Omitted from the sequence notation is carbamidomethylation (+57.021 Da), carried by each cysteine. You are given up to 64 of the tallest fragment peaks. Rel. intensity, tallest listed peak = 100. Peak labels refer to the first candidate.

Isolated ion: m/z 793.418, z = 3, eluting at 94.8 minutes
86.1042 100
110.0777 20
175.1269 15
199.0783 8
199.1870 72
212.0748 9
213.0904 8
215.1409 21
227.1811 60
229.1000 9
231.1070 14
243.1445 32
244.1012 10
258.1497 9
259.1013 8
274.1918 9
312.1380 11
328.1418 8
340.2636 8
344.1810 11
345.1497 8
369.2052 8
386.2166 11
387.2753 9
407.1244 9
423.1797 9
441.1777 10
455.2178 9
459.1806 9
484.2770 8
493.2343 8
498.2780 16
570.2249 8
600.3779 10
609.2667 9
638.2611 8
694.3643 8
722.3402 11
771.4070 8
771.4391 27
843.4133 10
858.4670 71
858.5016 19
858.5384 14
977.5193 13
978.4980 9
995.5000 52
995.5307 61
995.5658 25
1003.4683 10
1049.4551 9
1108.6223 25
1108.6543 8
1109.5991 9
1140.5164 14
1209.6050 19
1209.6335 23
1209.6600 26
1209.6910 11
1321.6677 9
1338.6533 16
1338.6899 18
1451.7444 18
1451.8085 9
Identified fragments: a2 at 199.1870 | int(TI) at 215.1409 | b2 at 227.1811 | int(SGN) at 259.1013 | y2 at 274.1918 | b3 at 340.2636 | int(TEL) at 344.1810 | y7++ at 386.2166 | y3 at 387.2753 | int(ENNT) at 459.1806 | y4-NH3 at 484.2770 | y9++ at 498.2780 | y5 at 600.3779 | y7 at 771.4391 | y8 at 858.4670 | y9-H2O at 977.5193 | y9-NH3 at 978.4980 | y9 at 995.5307 | y10 at 1108.6223 | y11 at 1209.6600 | y12-NH3 at 1321.6677 | y12 at 1338.6899 | y13 at 1451.8085
Proposed peptide: ILLENNTELETIHSGNVNLVR
Assignment confidence: 0.99
Mods: none; Chemical formula: C102H172N30O35; Theoretical neutral mass: 2377.2601 Da; Explained intensity: 46%; Bonds covered: 12 of 20; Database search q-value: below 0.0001; From protein: tRNA hydroxylation protein P (trhP, P56113); Protein's organism: Helicobacter pylori; Measured neutral mass: 2377.232 Da; Order not fixed by the main ion series: E4-E8, G15-N16, V17-N18, V20-R21

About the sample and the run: Recorded for this sample: organism: Helicobacter pylori. Protease for the digest: trypsin.